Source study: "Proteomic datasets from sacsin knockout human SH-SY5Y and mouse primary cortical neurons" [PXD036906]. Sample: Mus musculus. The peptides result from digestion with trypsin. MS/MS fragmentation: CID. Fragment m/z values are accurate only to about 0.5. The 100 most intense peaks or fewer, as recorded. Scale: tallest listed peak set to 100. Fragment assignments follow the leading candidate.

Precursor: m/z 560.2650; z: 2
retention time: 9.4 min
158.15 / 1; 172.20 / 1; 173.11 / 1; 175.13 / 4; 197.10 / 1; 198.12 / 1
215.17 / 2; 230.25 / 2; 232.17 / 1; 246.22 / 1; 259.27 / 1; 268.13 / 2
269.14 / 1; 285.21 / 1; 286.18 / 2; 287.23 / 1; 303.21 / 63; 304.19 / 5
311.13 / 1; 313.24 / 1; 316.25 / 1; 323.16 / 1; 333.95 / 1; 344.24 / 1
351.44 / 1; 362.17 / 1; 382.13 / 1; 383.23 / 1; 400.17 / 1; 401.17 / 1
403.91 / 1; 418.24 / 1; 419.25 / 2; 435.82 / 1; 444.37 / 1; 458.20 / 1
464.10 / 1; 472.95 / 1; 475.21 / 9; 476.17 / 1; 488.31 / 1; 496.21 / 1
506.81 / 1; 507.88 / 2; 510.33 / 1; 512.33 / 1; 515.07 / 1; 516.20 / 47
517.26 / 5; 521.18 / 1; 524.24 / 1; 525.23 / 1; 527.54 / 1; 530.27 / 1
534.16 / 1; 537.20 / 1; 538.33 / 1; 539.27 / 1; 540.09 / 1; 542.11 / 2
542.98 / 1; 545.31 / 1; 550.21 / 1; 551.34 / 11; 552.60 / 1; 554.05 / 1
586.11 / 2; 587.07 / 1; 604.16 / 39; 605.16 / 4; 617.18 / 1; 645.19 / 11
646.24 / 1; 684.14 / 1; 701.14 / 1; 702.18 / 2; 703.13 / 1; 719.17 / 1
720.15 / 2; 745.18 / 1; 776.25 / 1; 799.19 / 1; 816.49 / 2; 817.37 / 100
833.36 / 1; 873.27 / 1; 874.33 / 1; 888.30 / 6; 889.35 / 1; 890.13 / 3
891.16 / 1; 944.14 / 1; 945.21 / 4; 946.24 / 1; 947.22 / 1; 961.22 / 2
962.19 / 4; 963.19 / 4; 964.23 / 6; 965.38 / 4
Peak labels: 175.13 (y1) | 303.21 (y3) | 475.21 (y5) | 604.16 (y6) | 516.20 (b4) | 645.19 (b5) | 817.37 (b7) | 888.30 (b8) | 945.21 (b9) | 286.18 (y3-17) | 586.11 (y6-18) | 551.34 (p-18^2) | 476.17 (y5 iso1) | 517.26 (b4 iso1) | 587.07 (y6-18 iso1) | 605.16 (y6 iso1) | 646.24 (b5 iso1) | 889.35 (b8 iso1) | 946.24 (b9 iso1)
Peptide candidates:
- [TMT6plex]-GGGDEGDAGR (99%)
Error: -0.1 ppm; Explained intensity: 79%; Bond coverage: 5 of 9; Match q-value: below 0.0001; Source protein: FERM domain-containing protein 4A (Frmd4a, Q8BIE6); Position in protein: 867-876; Species: Mus musculus; Precursor neutral mass: 1118.515 Da